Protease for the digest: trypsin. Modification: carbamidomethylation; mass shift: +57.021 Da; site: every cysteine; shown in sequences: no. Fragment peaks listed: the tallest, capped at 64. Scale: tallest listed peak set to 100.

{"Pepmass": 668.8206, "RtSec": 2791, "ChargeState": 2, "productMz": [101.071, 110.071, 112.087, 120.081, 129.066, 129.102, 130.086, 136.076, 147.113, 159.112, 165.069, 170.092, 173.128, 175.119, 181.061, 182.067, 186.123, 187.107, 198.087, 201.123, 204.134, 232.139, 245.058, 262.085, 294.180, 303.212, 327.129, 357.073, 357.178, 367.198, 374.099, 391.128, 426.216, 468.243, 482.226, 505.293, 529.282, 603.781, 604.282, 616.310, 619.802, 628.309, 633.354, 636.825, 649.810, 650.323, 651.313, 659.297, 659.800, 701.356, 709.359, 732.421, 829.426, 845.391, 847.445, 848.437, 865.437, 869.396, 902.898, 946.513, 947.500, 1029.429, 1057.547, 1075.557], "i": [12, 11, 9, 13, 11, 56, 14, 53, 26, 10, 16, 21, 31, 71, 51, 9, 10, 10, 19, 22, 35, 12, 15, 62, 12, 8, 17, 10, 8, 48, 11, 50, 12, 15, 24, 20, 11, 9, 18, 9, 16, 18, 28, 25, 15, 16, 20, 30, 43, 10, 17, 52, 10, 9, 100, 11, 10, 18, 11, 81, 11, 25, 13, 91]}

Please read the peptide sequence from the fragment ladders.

The precursor ion at m/z 668.8206 carries charge 2+, so its neutral mass is 1335.627 Da.

y series, reading in from the C-terminus, initial value water plus a proton (19.018):
y1 175.119: +156.101 = R
y2 303.212: +128.093 = K
y4 505.293: +202.081 = a gap that may be A + M, or T + T (this step gives no order)
y5 633.354: +128.061 = Q
y6 732.421: +99.067 = V
y7 847.445: +115.024 = D
y8 946.513: +99.068 = V
y9 1075.557: +129.044 = E
Last y -> MH+ (whole peptide): 261.08 = a gap that may be C(+57.02) + T, or M(+15.99) + N (this step gives no order)

b series from the N-terminal end, starting value H+ (1.007):
b2 262.085: +261.078 = a gap that may be C(+57.02) + T, or M(+15.99) + N (this step gives no order)
b3 391.128: +129.043 = E

What the steps support is <261.078>EVDVQ<202.081>KR; they leave the rest open.

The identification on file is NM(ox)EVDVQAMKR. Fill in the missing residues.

NM(ox) weighs 261.078, for the gap of 261.078.
AM weighs 202.078, for the gap of 202.081.
Whole peptide: calculated 1335.628 Da, measured 1335.627.

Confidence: 99%
Fragment matches: 101.071 -> imm Q; 112.087 -> imm R-NH3; 175.119 -> y1; 198.087 -> b2-CH4SO; 245.058 -> b2-NH3; 262.085 -> b2; 303.212 -> y2; 327.129 -> b3-CH4SO; 374.099 -> b3-NH3; 391.128 -> b3; 505.293 -> y4; 633.354 -> y5; 636.825 -> precursor-CH4SO^2+; 732.421 -> y6; 829.426 -> y7-H2O; 847.445 -> y7; 946.513 -> y8; 1057.547 -> y9-H2O; 1075.557 -> y9